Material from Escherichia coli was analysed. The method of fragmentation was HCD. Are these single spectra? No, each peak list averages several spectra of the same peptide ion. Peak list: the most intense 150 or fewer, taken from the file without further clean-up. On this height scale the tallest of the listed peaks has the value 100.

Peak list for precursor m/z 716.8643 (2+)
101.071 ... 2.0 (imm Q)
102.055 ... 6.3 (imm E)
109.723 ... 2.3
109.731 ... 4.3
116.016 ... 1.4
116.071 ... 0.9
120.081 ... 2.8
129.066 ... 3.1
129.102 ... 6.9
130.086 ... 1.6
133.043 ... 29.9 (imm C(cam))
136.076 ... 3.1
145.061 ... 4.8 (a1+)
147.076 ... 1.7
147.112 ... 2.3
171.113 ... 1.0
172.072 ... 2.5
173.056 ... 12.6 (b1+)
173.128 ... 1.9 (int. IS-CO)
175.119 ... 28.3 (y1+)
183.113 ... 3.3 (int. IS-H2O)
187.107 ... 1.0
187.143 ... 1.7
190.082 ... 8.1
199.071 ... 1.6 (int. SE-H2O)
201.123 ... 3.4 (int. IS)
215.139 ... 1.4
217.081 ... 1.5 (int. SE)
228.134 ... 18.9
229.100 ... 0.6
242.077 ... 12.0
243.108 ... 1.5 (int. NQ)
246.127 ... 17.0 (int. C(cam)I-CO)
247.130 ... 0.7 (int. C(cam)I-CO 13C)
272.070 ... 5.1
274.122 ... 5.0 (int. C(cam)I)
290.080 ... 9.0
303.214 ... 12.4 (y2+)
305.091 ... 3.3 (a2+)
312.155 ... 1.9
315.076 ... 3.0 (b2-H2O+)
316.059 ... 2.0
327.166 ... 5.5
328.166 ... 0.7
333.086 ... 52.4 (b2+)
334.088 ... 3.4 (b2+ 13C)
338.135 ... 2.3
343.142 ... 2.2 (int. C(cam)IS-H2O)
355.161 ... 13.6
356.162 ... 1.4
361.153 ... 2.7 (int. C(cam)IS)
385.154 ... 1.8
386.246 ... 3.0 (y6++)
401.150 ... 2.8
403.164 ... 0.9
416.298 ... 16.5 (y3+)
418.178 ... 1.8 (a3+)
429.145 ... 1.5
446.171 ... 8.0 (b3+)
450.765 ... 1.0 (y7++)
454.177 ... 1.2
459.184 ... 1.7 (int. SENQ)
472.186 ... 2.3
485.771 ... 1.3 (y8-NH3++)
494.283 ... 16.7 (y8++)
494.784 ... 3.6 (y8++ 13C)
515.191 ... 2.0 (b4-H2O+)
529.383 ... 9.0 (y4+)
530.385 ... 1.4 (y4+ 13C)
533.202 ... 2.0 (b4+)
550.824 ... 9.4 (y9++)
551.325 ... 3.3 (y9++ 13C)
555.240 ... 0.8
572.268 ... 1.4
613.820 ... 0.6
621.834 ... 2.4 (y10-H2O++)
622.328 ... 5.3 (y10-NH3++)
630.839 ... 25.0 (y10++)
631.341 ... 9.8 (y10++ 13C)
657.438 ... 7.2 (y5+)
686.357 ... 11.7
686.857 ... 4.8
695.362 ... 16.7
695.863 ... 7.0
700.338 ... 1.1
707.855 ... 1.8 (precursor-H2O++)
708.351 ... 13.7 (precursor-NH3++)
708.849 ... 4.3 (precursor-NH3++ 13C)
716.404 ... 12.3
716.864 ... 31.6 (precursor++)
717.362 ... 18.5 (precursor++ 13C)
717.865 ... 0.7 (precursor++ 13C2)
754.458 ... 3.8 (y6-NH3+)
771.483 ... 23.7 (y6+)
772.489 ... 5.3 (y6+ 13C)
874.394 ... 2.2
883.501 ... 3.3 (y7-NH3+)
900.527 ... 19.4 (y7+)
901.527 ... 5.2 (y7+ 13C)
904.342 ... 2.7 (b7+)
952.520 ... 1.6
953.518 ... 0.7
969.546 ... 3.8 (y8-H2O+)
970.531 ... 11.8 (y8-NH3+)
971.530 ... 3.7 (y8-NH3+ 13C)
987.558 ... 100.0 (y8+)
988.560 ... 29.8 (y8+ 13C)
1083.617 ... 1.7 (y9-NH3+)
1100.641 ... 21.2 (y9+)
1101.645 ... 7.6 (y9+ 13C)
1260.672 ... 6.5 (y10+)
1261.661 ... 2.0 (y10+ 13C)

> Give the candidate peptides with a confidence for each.
(carb)-EC(cam)ISENQILKR (almost certain, 99%)

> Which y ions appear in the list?
y1, y2, y3, y4, y5, y6, y7, y8, y9 and y10.

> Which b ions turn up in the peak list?
b1, b2, b3, b4 and b7.

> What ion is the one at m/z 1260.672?
At m/z 1260.672: y10+, corresponding to the last 10 residues (CISENQILKR), charge 1+.

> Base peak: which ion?
m/z: 987.558 | Ion: y8+ | Description: the last 8 residues (SENQILKR), charge 1+